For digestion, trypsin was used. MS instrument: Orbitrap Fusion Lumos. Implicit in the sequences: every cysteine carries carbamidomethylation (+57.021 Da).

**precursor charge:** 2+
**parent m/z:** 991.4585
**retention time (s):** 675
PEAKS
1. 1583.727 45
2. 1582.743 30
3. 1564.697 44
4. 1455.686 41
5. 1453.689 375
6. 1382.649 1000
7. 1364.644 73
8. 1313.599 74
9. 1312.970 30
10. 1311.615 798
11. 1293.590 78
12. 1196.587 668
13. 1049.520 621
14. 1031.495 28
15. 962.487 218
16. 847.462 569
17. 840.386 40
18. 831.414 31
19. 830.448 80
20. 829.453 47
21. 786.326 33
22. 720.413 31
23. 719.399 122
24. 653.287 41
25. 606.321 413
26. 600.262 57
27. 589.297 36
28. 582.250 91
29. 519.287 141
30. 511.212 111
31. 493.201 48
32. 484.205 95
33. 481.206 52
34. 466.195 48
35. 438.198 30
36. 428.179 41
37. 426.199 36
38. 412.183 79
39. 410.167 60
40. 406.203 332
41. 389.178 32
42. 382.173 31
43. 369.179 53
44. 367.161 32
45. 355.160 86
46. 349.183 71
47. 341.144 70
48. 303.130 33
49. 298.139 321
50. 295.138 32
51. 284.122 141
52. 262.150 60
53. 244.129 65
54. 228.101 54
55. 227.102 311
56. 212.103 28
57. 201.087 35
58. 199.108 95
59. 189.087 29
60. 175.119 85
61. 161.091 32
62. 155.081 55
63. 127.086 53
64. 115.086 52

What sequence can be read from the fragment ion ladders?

The precursor is at m/z 991.4585, its charge is 2+, and its neutral mass is 1980.902 Da.

Start at 19.018 (water plus a proton) and follow the y series from the C-terminus:
y1 175.119: +156.101 = R
y2 262.150: +87.031 = S
y3 349.183: +87.033 = S
y4 406.203: +57.020 = G
y5 519.287: +113.084 = L/I
y6 606.321: +87.034 = S
y7 719.399: +113.078 = L/I
y8 847.462: +128.063 = Q
y9 962.487: +115.025 = D
y10 1049.520: +87.033 = S
y11 1196.587: +147.067 = F
y12 1311.615: +115.028 = D
y13 1382.649: +71.034 = A
y14 1453.689: +71.040 = A
y15 1582.743: +129.054 = E
The whole peptide (MH+) lies 399.17 above the last y ion, matching a gap of unknown composition

We read the b series from the N-terminus, starting from a proton (1.007):
b2 189.087: +188.080 = tentatively G + M, or S + T, order unknown
b? 303.130: +114.043 = a gap consistent with N, or G + G
b? 600.262: +297.132 = a gap of unknown composition
b? 786.326: +186.064 = tentatively W, or A + D, or E + G, order unknown

Between the cleavages of b 303.130 and y 1582.743, by the precursor mass: 97.04 = P

Putting the steps together: [gap 188.080][gap 114.043]PEAADFSDQLSLGSSR. This is not a full sequence. L = Leu or Ile.

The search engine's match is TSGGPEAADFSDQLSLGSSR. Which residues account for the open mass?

188.080 Da is TS, whose residues add up to 188.080.
114.043 Da is GG, whose residues add up to 114.043.
Whole peptide: calculated 1980.902 Da, measured 1980.902.

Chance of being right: 0.99
Fragment ions:
mz,ion
175.12,y1
262.15,y2
349.18,y3
406.20,y4
519.29,y5
606.32,y6
719.40,y7
847.46,y8
962.49,y9
1049.52,y10
1196.59,y11
1311.62,y12
1382.65,y13
1453.69,y14
1582.74,y15
189.09,b2
303.13,b4
600.26,b7
786.33,b9
389.18,y4-NH3
589.30,y6-NH3
829.45,y8-H2O
1364.64,y13-H2O
228.10,b3-H2O
382.17,b5-H2O
511.21,b6-H2O
582.25,b7-H2O
653.29,b8-H2O
161.09,a2
127.09,internal GP-CO
155.08,internal GP
199.11,internal PE-CO
201.09,internal EA
212.10,internal GGP
227.10,internal PE
284.12,internal GPE
298.14,internal PEA
341.14,internal GGPE
355.16,internal GPEA
369.18,internal PEAA
484.21,internal PEAAD